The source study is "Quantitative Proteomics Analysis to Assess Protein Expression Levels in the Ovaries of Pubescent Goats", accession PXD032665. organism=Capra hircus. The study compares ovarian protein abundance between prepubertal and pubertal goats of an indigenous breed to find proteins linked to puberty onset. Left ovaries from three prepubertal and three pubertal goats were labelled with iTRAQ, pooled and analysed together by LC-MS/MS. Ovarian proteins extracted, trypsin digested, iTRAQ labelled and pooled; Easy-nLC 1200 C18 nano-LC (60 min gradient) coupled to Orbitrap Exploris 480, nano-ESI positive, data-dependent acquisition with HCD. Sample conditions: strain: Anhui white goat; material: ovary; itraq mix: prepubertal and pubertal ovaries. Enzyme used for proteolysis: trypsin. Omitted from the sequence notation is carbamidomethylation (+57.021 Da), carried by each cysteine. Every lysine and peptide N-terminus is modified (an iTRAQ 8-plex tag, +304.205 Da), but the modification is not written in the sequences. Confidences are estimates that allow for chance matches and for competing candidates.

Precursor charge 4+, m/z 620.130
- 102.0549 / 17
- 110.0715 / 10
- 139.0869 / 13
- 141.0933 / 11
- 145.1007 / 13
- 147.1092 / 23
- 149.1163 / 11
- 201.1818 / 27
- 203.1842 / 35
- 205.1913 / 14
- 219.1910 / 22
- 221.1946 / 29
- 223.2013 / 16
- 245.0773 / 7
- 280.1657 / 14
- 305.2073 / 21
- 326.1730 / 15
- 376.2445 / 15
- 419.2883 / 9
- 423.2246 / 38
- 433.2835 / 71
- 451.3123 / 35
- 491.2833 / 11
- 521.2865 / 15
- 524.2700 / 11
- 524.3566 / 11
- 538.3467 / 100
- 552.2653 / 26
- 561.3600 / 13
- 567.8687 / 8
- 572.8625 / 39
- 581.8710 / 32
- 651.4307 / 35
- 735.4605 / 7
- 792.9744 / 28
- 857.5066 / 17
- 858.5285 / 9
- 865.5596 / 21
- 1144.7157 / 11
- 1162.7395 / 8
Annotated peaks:
mz,ion
451.3123,y1
538.3467,y2
651.4307,y3
376.2445,b1
865.5596,b3
433.2835,b3(2+)
1162.7395,b6
581.8710,b6(2+)
735.4605,b9(2+)
792.9744,b10(2+)
857.5066,b11(2+)
1144.7157,b6-18
572.8625,b6-18(2+)
552.2653,PPLDE internal
102.0549,immonium E
305.2073,cleaved tag
Best match: AGKPLSPPLDEILSK [0.99]
Modifications: only the fixed ones
Monoisotopic mass: 2476.5033 Da
Bond coverage: 9 of 14
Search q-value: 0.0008
Residues the ladder does not order: G2-K3, P4-S6, P7-L9